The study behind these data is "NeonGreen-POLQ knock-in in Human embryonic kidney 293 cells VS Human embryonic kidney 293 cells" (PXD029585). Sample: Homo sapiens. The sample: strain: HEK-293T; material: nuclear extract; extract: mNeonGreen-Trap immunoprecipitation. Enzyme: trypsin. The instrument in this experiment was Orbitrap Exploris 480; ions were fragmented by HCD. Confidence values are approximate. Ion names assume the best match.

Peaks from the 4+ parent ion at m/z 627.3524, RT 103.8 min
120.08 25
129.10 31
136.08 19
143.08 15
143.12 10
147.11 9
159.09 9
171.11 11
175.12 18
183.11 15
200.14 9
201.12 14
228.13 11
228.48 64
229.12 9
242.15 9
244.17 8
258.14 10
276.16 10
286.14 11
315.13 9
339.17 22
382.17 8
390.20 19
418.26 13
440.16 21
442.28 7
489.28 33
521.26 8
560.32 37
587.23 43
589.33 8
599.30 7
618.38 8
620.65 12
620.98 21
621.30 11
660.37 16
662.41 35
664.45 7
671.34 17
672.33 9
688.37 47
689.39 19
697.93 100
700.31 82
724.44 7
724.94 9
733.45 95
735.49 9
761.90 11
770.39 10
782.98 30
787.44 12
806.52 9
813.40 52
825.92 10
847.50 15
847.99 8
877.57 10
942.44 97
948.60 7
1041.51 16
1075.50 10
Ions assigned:
y1 +K 147.11
y2 +E 276.16
y3 +N 390.20
y5 +AK 589.33
y6 +A 660.37
y11³⁺ 418.26
y12²⁺ +A 662.41
y13²⁺ +A 697.93
y14²⁺ +A 733.45
y15²⁺ +V 782.98
y16²⁺ +E 847.50
b3 +[+42.0106]-MEH 440.16
b4 +F 587.23
b5 +L 700.31
b6 +L 813.40
b7 +E 942.44
b8 +V 1041.51
b8²⁺ 521.26
b21³⁺ 787.44
y1-H2O 129.10
y2-H2O 258.14
y11-NH3²⁺ 618.38
y14-H2O²⁺ 724.44
y14-NH3²⁺ 724.94
int AA 143.08
int VA-CO 143.12
int VA 171.11
int AK 200.14
int EV-CO 201.12
int EV 229.12
int VAA 242.15
int PLRLIA 664.45
imm(F) 120.08
Top candidate: [+42.0106]-MEHFLLEVAAAPLRLIAAKNEK
How sure: 0.99
Modified residues: acetylation on the N-terminus | Elemental formula: C114H188N30O31S | Precursor error: +1.1 ppm | Explained intensity: 63% | Cleavages seen: 14 of 21 | From protein: Midasin (MDN1, Q9NU22) | Protein positions: 1-22 | Order not fixed by the main ion series: M1-H3, P12-I16, A18-K19